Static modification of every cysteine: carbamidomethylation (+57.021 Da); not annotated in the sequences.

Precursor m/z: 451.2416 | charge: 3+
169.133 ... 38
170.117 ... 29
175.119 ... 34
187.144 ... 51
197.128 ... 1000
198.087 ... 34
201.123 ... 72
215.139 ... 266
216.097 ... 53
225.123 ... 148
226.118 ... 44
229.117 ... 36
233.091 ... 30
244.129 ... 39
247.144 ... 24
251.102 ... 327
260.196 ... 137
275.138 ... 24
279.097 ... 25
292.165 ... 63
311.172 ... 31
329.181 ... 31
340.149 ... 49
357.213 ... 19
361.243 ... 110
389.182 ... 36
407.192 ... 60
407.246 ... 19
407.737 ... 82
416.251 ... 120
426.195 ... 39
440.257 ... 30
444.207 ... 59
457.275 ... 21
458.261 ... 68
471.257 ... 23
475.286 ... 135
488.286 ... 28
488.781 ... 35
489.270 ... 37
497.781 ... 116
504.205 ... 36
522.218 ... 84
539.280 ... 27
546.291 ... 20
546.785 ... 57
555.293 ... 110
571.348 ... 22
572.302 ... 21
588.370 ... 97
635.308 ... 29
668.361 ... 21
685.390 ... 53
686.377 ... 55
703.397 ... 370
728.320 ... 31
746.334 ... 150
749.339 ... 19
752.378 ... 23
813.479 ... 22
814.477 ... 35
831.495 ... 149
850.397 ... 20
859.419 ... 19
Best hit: EIDYKDLNTLK
How sure: confident, 99%
Mods: none; Formula: C60H98N14O21; Theoretical neutral mass: 1350.7031 Da; Precursor mass error: -0.1 ppm; Bonds covered: 8 of 10; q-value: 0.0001; Organism: Pseudomonas aeruginosa; Neutral mass: 1350.703 Da; Stretches of unproven order: E1-I2, L10-K11
Ions assigned:
| m/z | ion |
|---|---|
| 703.40 | y6+ |
| 251.10 | internal DY-CO |
| 215.14 | a2+ |
| 746.33 | b6-H2O+ |
| 831.50 | y7+ |
| 225.12 | b2-H2O+ |
| 260.20 | y2+ |
| 475.29 | y4+ |
| 416.25 | y7++ |
| 497.78 | y8++ |
| 361.24 | y3+ |
| 555.29 | y9++ |
| 588.37 | y5+ |
| 522.22 | internal DYKD |
| 407.74 | y7-NH3++ |
| 201.12 | internal ID-CO |
| 458.26 | y4-NH3+ |
| 292.17 | internal YK |
| 407.19 | internal DYK |
| 444.21 | internal DLNT |
| 546.79 | y9-NH3++ |
| 685.39 | y6-H2O+ |
| 216.10 | internal NT |
| 340.15 | b3-H2O+ |
| 244.13 | internal KD |
| 489.27 | y8-NH3++ |
| 229.12 | internal ID |
| 488.78 | y8-H2O++ |
| 198.09 | internal NT-H2O |
| 329.18 | internal LNT |
| 311.17 | internal LNT-H2O |
| 279.10 | internal DY |
| 471.26 | internal KDLN |
| 813.48 | y7-H2O+ |
| 571.35 | y5-NH3+ |
| 457.28 | y4-H2O+ |
| 546.29 | y9-H2O++ |
| 357.21 | internal KDL |
| 407.25 | y7-H2O++ |
| 859.42 | b7-H2O+ |

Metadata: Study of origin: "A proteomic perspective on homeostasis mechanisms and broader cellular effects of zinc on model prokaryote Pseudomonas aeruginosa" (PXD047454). The sample analysed here came from Pseudomonas aeruginosa PAO1. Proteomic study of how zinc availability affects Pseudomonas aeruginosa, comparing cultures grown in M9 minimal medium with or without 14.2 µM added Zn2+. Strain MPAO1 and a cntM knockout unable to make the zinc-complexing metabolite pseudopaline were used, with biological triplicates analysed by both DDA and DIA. Cell pellets lysed in HEPES/SDS, benzonase, DTT/iodoacetamide, magnetic bead (SP3-like) clean-up, trypsin digestion; C18 nanoLC 240-min gradient on Q Exactive, DDA top10 and DIA 24 m/z windows. Sample conditions: material: cells; medium: M9 minimal medium; time: 16 h (mid-log phase). Digestion enzyme: trypsin. Measured on Q Exactive.